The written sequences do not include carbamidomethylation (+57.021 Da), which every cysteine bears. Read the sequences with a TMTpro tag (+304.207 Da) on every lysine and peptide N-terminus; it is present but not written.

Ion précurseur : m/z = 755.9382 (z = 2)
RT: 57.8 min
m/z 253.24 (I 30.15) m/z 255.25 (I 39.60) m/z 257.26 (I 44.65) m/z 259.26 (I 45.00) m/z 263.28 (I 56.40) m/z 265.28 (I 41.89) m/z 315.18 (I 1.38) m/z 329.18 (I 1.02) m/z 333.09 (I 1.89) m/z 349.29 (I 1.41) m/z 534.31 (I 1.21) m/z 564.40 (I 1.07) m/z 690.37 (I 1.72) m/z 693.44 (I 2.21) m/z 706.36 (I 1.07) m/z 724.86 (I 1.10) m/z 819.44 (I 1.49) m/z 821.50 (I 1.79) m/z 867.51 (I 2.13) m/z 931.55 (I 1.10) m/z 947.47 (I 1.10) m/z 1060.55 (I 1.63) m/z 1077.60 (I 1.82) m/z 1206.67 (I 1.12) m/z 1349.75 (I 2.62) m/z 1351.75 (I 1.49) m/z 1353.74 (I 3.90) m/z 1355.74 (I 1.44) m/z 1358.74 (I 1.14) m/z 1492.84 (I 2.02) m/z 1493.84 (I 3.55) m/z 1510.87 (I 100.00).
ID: EQQQELK
Assignment confidence: 90%
Modifications: only the fixed ones; Molecular formula: C53[13C]14H113N13[15N]4O21; Calculated mass: 1509.8648 Da; Precursor mass error: -2.0 ppm; Matched intensity: 3%; Protein's organism: Cricetulus griseus; Precursor neutral mass: 1509.862 Da; Residues the ladder does not order: E1-Q3
Annotation:
m/z 253.24 (I 30.15) [n/a] m/z 255.25 (I 39.60) [n/a] m/z 257.26 (I 44.65) [n/a] m/z 259.26 (I 45.00) [n/a] m/z 263.28 (I 56.40) [n/a] m/z 265.28 (I 41.89) [n/a] m/z 315.18 (I 1.38) [n/a] m/z 329.18 (I 1.02) [n/a] m/z 333.09 (I 1.89) [n/a] m/z 349.29 (I 1.41) [n/a] m/z 534.31 (I 1.21) [a2] m/z 564.40 (I 1.07) [y2] m/z 690.37 (I 1.72) [b3] m/z 693.44 (I 2.21) [y3] m/z 706.36 (I 1.07) [n/a] m/z 724.86 (I 1.10) [n/a] m/z 819.44 (I 1.49) [n/a] m/z 821.50 (I 1.79) [y4] m/z 867.51 (I 2.13) [n/a] m/z 931.55 (I 1.10) [y5-H2O] m/z 947.47 (I 1.10) [b5] m/z 1060.55 (I 1.63) [b6] m/z 1077.60 (I 1.82) [n/a] m/z 1206.67 (I 1.12) [n/a] m/z 1349.75 (I 2.62) [n/a] m/z 1351.75 (I 1.49) [n/a] m/z 1353.74 (I 3.90) [n/a] m/z 1355.74 (I 1.44) [n/a] m/z 1358.74 (I 1.14) [n/a] m/z 1492.84 (I 2.02) [n/a] m/z 1493.84 (I 3.55) [n/a] m/z 1510.87 (I 100.00) [n/a].

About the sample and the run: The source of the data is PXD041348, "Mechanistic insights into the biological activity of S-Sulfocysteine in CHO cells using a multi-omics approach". Material from Cricetulus griseus was analysed. Recorded for this sample: run type: fraction series; strain: CHO-K1 GS; material: cells; extract: tryptic peptides, high pH reversed-phase fraction; fraction: fraction 1. The proteins underwent trypsin digestion. Instrument | timsTOF Pro.